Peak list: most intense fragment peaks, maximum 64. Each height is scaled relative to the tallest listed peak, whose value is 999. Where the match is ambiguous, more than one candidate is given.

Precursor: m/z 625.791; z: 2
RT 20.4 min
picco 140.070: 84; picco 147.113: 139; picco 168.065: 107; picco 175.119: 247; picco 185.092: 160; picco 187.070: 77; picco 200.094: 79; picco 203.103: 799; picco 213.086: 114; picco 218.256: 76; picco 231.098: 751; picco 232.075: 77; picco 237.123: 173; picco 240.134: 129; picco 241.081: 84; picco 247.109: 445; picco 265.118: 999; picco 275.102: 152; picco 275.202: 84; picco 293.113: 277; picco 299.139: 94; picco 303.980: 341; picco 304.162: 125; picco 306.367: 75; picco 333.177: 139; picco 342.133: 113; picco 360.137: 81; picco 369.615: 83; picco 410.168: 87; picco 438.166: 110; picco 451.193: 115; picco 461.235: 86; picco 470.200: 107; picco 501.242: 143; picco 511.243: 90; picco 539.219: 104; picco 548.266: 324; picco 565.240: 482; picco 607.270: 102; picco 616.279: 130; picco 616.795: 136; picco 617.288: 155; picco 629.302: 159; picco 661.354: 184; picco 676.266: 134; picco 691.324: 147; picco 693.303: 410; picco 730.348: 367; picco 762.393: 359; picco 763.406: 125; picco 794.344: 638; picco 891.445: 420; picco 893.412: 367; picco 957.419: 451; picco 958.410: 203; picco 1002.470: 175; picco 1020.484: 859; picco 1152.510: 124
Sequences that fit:
1. TEEETLSQGEK (near certain)
Mods: none
Calculated mass: 1249.5674 Da
Share of listed intensity explained: 39%
Cleavages seen: 8 of 10
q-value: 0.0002
Protein's organism: Bos taurus
Precursor neutral mass: 1249.567 Da
Residues the ladder does not order: T1-E2, G9-E10
Matched peaks:
picco 140.070: 84 "n/a"; picco 147.113: 139 "y1"; picco 168.065: 107 "n/a"; picco 175.119: 247 "n/a"; picco 185.092: 160 "n/a"; picco 187.070: 77 "internal GE"; picco 200.094: 79 "n/a"; picco 203.103: 799 "a2"; picco 213.086: 114 "b2-H2O"; picco 218.256: 76 "n/a"; picco 231.098: 751 "b2"; picco 232.075: 77 "n/a"; picco 237.123: 173 "n/a"; picco 240.134: 129 "n/a"; picco 241.081: 84 "n/a"; picco 247.109: 445 "n/a"; picco 265.118: 999 "n/a"; picco 275.102: 152 "n/a"; picco 275.202: 84 "n/a"; picco 293.113: 277 "n/a"; picco 299.139: 94 "n/a"; picco 303.980: 341 "n/a"; picco 304.162: 125 "n/a"; picco 306.367: 75 "n/a"; picco 333.177: 139 "y3"; picco 342.133: 113 "b3-H2O"; picco 360.137: 81 "b3"; picco 369.615: 83 "n/a"; picco 410.168: 87 "n/a"; picco 438.166: 110 "n/a"; picco 451.193: 115 "n/a"; picco 461.235: 86 "y4"; picco 470.200: 107 "n/a"; picco 501.242: 143 "n/a"; picco 511.243: 90 "n/a"; picco 539.219: 104 "n/a"; picco 548.266: 324 "y5"; picco 565.240: 482 "n/a"; picco 607.270: 102 "n/a"; picco 616.279: 130 "n/a"; picco 616.795: 136 "n/a"; picco 617.288: 155 "n/a"; picco 629.302: 159 "n/a"; picco 661.354: 184 "y6"; picco 676.266: 134 "n/a"; picco 691.324: 147 "n/a"; picco 693.303: 410 "n/a"; picco 730.348: 367 "n/a"; picco 762.393: 359 "y7"; picco 763.406: 125 "n/a"; picco 794.344: 638 "n/a"; picco 891.445: 420 "y8"; picco 893.412: 367 "n/a"; picco 957.419: 451 "b9-H2O"; picco 958.410: 203 "b9-NH3"; picco 1002.470: 175 "y9-H2O"; picco 1020.484: 859 "y9"; picco 1152.510: 124 "n/a"

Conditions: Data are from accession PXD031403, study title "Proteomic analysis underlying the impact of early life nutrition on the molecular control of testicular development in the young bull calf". Sampled organism(s): Bos taurus. The sample: material: testes parenchyma. The peptides come from proteins digested with trypsin. Acquired on Q Exactive with HCD.